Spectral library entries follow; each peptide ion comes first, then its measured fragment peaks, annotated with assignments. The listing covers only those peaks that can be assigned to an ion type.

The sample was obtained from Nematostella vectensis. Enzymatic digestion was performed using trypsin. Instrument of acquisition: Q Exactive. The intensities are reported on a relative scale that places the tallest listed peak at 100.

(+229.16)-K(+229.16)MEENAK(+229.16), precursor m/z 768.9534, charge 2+
230.169|100 whole tag
376.274|30 y1+
447.312|16 y2+
545.800|5 b5++
559.431|9 a1+
561.354|17 y3+
587.426|36 b1+
690.389|51 y4+
718.465|10 b2+
819.435|15 y5+
819.515|6 a3+
847.508|20 b3+
933.460|7 y6-NH3+
948.554|6 a4+
950.477|33 y6+
976.553|17 b4+
1090.593|22 b5+
1133.642|6 a6+
1161.632|17 b6+
ID confidence: 99%

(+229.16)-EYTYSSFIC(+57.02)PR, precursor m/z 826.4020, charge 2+
120.080|41 F immonium
133.043|21 C(cam) immonium
136.075|18 Y immonium
175.118|19 y1+
230.169|100 whole tag
255.144|34 y2-NH3+
272.171|20 y2+
331.217|36 a1+
359.211|80 b1+
415.174|13 y3-NH3+
522.275|16 b2+
623.322|15 b3+
942.439|12 b6-H2O+
ID confidence: 99%

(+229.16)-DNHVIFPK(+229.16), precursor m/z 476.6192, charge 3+
110.071|36 H immonium
120.081|8 F immonium
230.169|15 whole tag
345.196|8 b1+
376.275|23 y1+
404.728|2 b5++
431.243|2 a2+
459.239|28 b2+
473.327|65 y2+
568.302|47 a3+
579.269|3 b3-NH3+
596.297|100 b3+
602.385|2 y3-H2O+
620.395|13 y3+
667.370|8 a4+
695.365|18 b4+
733.479|6 y4+
ID confidence: 99%

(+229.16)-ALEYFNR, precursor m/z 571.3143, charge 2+
112.087|24 R-NH3 immonium
120.081|100 F immonium
136.075|62 Y immonium
158.092|22 y1-NH3+
175.118|92 y1+
230.169|84 whole tag
262.118|11 internal-FN
272.134|26 y2-NH3+
273.211|20 a1+
301.206|36 b1+
414.290|23 b2+
515.337|13 a3+
543.332|82 b3+
599.291|34 y4+
678.401|11 a4+
706.394|64 b4+
841.416|19 y6+
853.459|19 b5+
ID confidence: 99%

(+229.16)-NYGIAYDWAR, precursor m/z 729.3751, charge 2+
112.087|8 R-NH3 immonium
136.075|22 Y immonium
158.092|15 y1-NH3+
159.091|44 W immonium
175.118|76 y1+
229.129|10 y2-NH3+
230.169|100 whole tag
246.155|7 y2+
316.217|12 a1+
344.212|37 b1+
415.208|9 y3-NH3+
432.234|88 y3+
479.280|10 a2+
507.275|10 b2+
564.296|26 b3+
649.384|13 a4+
677.380|31 b4+
720.857|10 precursor-NH3++
748.416|27 b5+
781.361|9 y6+
911.478|9 b6+
951.465|16 y8+
1026.506|64 b7+
1114.530|15 y9+
ID confidence: 99%

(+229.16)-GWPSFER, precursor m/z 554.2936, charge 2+
102.055|11 E immonium
112.087|12 R-NH3 immonium
120.081|57 F immonium
158.092|18 y1-NH3+
175.118|100 y1+
230.169|66 whole tag
287.190|32 b1+
445.275|25 a2+
473.269|48 b2+
545.285|9 precursor-H2O++
618.287|13 y5-NH3+
635.312|29 y5+
639.341|13 b4-H2O+
657.353|31 b4+
776.425|14 a5+
804.421|11 b5+
821.391|8 y6+
905.468|7 a6+
933.468|10 b6+
ID confidence: 99%